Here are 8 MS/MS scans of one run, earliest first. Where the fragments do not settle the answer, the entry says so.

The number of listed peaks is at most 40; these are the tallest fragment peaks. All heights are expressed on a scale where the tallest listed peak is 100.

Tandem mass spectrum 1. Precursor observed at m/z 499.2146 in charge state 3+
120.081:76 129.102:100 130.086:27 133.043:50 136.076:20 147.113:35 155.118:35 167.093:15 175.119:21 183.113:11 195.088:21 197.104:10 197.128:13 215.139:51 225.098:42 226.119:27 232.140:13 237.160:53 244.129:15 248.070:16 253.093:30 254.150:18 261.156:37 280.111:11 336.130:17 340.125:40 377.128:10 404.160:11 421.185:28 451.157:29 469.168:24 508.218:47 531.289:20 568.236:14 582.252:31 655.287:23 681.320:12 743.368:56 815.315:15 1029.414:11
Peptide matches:
  LESHDVC[Carbamidomethyl]FSC[Carbamidomethyl]NK (confidence 99%)
Modified residues: carbamidomethylation on C7 and carbamidomethylation on C10 | Molecular formula: C61H94N18O22S2 | Monoisotopic mass: 1494.6231 Da | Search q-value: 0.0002
Fragment ions:
mz,ion
120.08,F immonium
129.10,y(1)-H2O
130.09,y(1)-NH3
133.04,C(cam) immonium
147.11,y(1)
215.14,a(2)
244.13,y(2)-NH3
261.16,y(2)
340.13,internal-SHD
404.16,y(3)-NH3
421.19,y(3)
469.17,internal-ESHD
508.22,y(4)
582.25,b(5)
655.29,y(5)
681.32,b(6)
815.32,y(6)
1029.41,y(8)

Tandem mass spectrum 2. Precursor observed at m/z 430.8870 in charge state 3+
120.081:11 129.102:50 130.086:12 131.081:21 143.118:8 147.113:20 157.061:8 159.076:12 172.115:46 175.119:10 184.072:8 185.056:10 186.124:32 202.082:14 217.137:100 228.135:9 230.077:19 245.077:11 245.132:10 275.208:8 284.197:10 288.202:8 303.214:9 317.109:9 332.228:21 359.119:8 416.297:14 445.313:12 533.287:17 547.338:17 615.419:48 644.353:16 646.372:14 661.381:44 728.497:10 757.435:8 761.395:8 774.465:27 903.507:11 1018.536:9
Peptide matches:
  ASNDELNMLRK (confidence 99%)
Modified residues: none | Molecular formula: C52H91N17O19S | Monoisotopic mass: 1289.6398 Da | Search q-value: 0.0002
Fragment ions:
mz,ion
129.10,y(1)-H2O
130.09,y(1)-NH3
131.08,a(2)
147.11,y(1)
159.08,b(2)
303.21,y(2)
317.11,internal-SND
359.12,internal-NDE
416.30,y(3)
547.34,y(4)
644.35,y(5)-NH3
661.38,y(5)
757.44,y(6)-NH3
774.47,y(6)
903.51,y(7)
1018.54,y(8)

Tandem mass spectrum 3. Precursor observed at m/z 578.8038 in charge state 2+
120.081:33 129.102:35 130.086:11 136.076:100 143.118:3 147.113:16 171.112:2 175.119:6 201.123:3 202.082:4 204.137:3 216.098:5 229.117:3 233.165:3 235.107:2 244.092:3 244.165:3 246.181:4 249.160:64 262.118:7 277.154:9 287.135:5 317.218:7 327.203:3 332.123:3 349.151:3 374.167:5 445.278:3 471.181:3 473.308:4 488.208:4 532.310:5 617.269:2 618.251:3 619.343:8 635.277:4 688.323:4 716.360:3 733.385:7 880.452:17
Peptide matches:
  YIFNSSQAVK (confidence 99%)
Modified residues: none | Molecular formula: C53H81N13O16 | Monoisotopic mass: 1155.5924 Da | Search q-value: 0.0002
Fragment ions:
mz,ion
120.08,F immonium
129.10,y(1)-H2O
130.09,y(1)-NH3
136.08,Y immonium
143.12,internal-AV-CO
147.11,y(1)
171.11,internal-AV
202.08,internal-NS
216.10,internal-SQ
246.18,y(2)
249.16,a(2)
262.12,internal-FN
277.15,b(2)
287.14,internal-SQA
317.22,y(3)
349.15,internal-FNS
374.17,internal-SSQA
445.28,y(4)
532.31,y(5)
619.34,y(6)
716.36,y(7)-NH3
733.39,y(7)
880.45,y(8)

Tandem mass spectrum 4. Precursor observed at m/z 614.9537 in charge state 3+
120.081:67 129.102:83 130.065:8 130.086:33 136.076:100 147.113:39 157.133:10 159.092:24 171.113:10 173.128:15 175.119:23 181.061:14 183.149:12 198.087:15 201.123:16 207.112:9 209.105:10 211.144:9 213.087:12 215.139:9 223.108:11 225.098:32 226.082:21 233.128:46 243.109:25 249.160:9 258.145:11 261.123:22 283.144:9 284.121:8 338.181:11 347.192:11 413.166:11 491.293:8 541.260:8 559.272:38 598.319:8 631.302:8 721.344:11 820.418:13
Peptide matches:
  QNIPYFDM[Oxidation]MKPDAEK (confidence 55%)
  QNIPYFDMM[Oxidation]KPDAEK (confidence 35%)
Same sequence; the site is what is uncertain.
Fragment ions (first sequence):
mz,ion
120.08,F immonium
129.10,y(1)-H2O
130.09,y(1)-NH3
136.08,Y immonium
147.11,y(1)
183.15,internal-IP-CO
211.14,internal-IP
213.09,internal-PD
225.10,b(2)-H2O
226.08,b(2)-NH3
233.13,internal-PY-CO
243.11,b(2)
258.15,y(2)-H2O
261.12,internal-PY
284.12,internal-PDA
338.18,b(3)-H2O
347.19,y(3)
413.17,internal-PDAE
541.26,y(5)-H2O
559.27,y(5)

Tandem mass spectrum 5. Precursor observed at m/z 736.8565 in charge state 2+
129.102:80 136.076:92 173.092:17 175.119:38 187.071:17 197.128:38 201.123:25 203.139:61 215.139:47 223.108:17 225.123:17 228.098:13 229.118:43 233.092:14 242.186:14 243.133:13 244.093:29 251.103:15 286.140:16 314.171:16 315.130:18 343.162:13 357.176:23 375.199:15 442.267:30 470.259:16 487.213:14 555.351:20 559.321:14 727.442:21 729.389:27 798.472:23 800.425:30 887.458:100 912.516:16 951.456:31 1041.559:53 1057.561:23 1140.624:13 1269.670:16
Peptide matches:
  YSTGISASM[Oxidation]ALAER (confidence 90%)
Modified residues: oxidation on M9 | Molecular formula: C61H101N17O23S | Monoisotopic mass: 1471.6977 Da | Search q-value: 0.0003
Fragment ions:
mz,ion
136.08,Y immonium
175.12,y(1)
223.11,a(2)
233.09,b(2)-H2O
251.10,b(2)
314.17,internal-LAE
375.20,y(3)
559.32,y(5)
729.39,y(7)-CH4SO
800.43,y(8)-CH4SO
887.46,y(9)-CH4SO
951.46,y(9)
1057.56,y(11)-CH4SO
Looks chimeric with: IKEAITAAGGEVEIA, 2+, precursor 736.40. Ions: y(2) 203.14, b(2) 242.19, b(4) 442.27, b(5) 555.35, b(8) 798.47, b(10) 912.52, b(11) 1041.56, b(12) 1140.62, b(13) 1269.67

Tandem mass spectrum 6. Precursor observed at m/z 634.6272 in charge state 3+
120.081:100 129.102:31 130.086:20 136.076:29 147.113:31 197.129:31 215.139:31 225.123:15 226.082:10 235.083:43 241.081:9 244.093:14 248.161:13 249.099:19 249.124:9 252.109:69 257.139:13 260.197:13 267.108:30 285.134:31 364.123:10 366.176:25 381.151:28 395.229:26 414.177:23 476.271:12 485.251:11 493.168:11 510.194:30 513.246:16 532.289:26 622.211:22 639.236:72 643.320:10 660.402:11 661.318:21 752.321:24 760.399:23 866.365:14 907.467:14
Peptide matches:
  NHEEEINEFVEHFTK (confidence 99%)
Modified residues: none | Molecular formula: C84H120N22O29 | Monoisotopic mass: 1900.8592 Da | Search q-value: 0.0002
Fragment ions:
mz,ion
120.08,F immonium
129.10,y(1)-H2O
130.09,y(1)-NH3
147.11,y(1)
226.08,internal-NE-H2O
235.08,b(2)-NH3
244.09,internal-NE
248.16,y(2)
249.10,internal-HE-H2O
249.12,internal-FT
252.11,b(2)
257.14,internal-HF-CO
267.11,internal-HE
285.13,internal-HF
364.12,b(3)-NH3
366.18,internal-VEH
381.15,b(3)
395.23,y(3)
414.18,internal-EHF
493.17,b(4)-NH3
510.19,b(4)
513.25,internal-FVEH
532.29,y(4)
622.21,b(5)-NH3
639.24,b(5)
643.32,y(5)-H2O
752.32,b(6)
760.40,y(6)
866.37,b(7)
907.47,y(7)

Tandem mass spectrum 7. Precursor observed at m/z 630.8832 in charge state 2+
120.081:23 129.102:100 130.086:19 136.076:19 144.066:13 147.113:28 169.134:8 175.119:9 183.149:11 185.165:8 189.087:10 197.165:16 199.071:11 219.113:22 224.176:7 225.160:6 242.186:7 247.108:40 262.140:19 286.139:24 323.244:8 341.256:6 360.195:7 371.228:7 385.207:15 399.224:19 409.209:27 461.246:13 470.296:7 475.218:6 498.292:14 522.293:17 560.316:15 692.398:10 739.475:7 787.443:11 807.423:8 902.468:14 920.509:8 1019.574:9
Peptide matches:
  KLVIDGIIFDK (confidence 99%)
Modified residues: none | Molecular formula: C60H101N13O16 | Monoisotopic mass: 1259.7489 Da | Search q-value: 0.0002
Fragment ions:
mz,ion
120.08,F immonium
129.10,y(1)-H2O
130.09,y(1)-NH3
147.11,y(1)
224.18,b(2)-H2O
225.16,b(2)-NH3
242.19,b(2)
262.14,y(2)
286.14,internal-IDG
323.24,b(3)-H2O
341.26,b(3)
385.21,internal-VIDG
399.22,internal-IDGI
409.21,y(3)
522.29,y(4)
692.40,y(6)
739.48,b(7)
807.42,y(7)
920.51,y(8)
1019.57,y(9)

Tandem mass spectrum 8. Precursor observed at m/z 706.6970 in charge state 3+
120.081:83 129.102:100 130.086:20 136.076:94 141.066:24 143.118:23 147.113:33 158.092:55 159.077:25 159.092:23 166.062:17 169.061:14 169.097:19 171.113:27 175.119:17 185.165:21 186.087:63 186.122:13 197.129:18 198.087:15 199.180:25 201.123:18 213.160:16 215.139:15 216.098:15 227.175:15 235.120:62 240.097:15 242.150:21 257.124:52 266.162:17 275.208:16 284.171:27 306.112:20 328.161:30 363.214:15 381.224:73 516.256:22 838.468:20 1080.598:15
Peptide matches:
  TGM[Oxidation]LATNYAVELSAEYLKK (confidence 90%)
Modified residues: oxidation on M3 | Molecular formula: C94H152N22O31S | Monoisotopic mass: 2117.0715 Da | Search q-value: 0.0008
Fragment ions:
mz,ion
129.10,y(1)-H2O
130.09,y(1)-NH3
136.08,Y immonium
141.07,b(2)-H2O
147.11,y(1)
159.08,b(2)
275.21,y(2)
306.11,b(3)
838.47,y(7)
1080.60,y(9)

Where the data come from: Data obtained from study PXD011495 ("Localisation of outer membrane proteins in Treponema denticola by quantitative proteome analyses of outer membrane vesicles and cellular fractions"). Sample: Treponema denticola ATCC 35405. Conditions of this sample: strain: ATCC 35405. Digestion: trypsin. These spectra were measured on Q Exactive.